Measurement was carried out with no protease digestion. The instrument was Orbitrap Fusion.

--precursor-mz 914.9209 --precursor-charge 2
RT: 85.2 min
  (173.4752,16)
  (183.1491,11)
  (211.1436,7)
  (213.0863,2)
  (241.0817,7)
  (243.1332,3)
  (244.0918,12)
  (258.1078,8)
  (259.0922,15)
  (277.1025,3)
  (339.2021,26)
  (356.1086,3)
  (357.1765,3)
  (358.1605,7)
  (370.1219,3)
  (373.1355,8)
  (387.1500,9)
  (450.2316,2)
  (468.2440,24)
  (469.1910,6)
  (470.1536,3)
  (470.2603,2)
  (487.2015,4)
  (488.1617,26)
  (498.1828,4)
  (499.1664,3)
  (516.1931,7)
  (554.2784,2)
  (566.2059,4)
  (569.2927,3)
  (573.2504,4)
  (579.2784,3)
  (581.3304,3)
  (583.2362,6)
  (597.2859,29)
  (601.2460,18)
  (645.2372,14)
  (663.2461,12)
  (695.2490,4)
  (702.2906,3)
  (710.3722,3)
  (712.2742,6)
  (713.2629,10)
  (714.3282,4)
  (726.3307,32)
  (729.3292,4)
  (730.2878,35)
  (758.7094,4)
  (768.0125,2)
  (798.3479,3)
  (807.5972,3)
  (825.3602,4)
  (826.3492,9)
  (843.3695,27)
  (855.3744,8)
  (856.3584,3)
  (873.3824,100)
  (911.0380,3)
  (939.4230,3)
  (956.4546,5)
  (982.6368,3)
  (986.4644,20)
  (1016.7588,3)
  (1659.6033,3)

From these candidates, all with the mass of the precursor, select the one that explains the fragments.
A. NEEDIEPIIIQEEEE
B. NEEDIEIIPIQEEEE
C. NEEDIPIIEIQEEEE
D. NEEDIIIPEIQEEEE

Chosen: B (NEEDIEIIPIQEEEE). b and y ions with a match: 7 for A, 11 for B, 6 for C and 7 for D.

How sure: 99%
Peak labels:
mz,ion
277.1025,y2
663.2461,y5
873.3824,y7
986.4644,y8
244.0918,b2
373.1355,b3
488.1617,b4
601.2460,b5
730.2878,b6
843.3695,b7
956.4546,b8
259.0922,y2-18
645.2372,y5-18
855.3744,y7-18
856.3584,y7-17
356.1086,b3-17
470.1536,b4-18
583.2362,b5-18
712.2742,b6-18
713.2629,b6-17
825.3602,b7-18
826.3492,b7-17
939.4230,b8-17
573.2504,a5
702.2906,a6
183.1491,internal IP-28
211.1436,internal IP
243.1332,internal IE
258.1078,internal QE
339.2021,internal PIQ
358.1605,internal EDI
387.1500,internal QEE
468.2440,internal PIQE
487.2015,internal EEDI
516.1931,internal QEEE
597.2859,internal PIQEE
726.3307,internal PIQEEE